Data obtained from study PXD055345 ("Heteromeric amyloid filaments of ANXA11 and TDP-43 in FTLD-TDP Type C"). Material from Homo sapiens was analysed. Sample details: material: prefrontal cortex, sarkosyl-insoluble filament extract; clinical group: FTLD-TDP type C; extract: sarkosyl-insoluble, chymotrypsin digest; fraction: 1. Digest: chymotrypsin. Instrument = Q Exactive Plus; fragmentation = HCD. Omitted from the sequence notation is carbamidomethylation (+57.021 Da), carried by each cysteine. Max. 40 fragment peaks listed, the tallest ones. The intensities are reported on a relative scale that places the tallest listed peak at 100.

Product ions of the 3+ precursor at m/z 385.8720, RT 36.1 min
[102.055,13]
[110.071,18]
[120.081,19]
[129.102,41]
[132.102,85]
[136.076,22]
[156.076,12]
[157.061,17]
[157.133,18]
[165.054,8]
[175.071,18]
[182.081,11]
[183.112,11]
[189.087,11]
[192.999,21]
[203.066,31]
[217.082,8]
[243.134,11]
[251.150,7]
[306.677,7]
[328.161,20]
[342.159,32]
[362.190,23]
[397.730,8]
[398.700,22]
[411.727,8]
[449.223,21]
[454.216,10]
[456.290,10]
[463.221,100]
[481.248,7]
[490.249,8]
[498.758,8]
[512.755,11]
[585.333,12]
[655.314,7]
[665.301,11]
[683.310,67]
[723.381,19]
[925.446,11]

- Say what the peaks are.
  132.102 y1
203.066 b2
683.310 b6
342.159 b6^2
398.700 b7^2
463.221 b8^2
512.755 b9^2
665.301 b6-H2O
454.216 b8-H2O^2
175.071 a2
655.314 a6
243.134 int IE
251.150 int HI
481.248 int SKQH
102.055 imm. E
110.071 imm. H

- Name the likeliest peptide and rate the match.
  SDSKQHIEVL (almost certain, 99%)

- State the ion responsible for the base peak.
  The peak at m/z 463.221 is assigned to b8^2, which represents the first 8 residues (SDSKQHIE), charge 2+.